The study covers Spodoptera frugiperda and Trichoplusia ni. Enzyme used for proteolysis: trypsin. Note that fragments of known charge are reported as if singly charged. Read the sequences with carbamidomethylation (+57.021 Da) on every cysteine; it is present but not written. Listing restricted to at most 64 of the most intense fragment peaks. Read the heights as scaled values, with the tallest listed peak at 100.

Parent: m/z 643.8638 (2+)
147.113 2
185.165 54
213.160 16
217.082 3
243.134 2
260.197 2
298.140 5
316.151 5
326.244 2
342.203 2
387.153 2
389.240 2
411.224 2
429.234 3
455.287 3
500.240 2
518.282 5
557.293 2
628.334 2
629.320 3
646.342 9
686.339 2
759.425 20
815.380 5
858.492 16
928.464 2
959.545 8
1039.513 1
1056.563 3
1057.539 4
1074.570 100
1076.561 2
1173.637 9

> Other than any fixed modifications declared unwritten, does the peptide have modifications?
Yes. Modification list: deamidation on N3.

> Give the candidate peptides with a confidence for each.
1) LVN[+0.9840]TVLQEELK - 0.99

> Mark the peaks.
147.113  y1 +K
260.197  y2 +L
389.240  y3 +E
518.282  y4 +E
646.342  y5 +Q
759.425  y6 +L
858.492  y7 +V
959.545  y8 +T
1074.570  y9 +N[+0.9840]
1173.637  y10 +V
213.160  b2 +LV
429.234  b4 +N[+0.9840]T
628.334  y5-H2O
629.320  y5-NH3
1056.563  y9-H2O
1057.539  y9-NH3
411.224  b4-H2O
185.165  a2
217.082  N[+0.9840]T internal
243.134  EL internal
298.140  VN[+0.9840]T-H2O internal
316.151  VN[+0.9840]T internal
387.153  QEE internal

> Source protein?
SFRICE_005546 (SFRICE_005546, A0A2H1VIB3, Spodoptera frugiperda), residues 146 to 156; the same sequence is also encoded elsewhere (other genes: 1).

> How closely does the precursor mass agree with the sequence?
The theoretical value, m/z 643.8637, yields a relative error of +0.1 ppm.

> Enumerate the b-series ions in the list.
b2 and b4.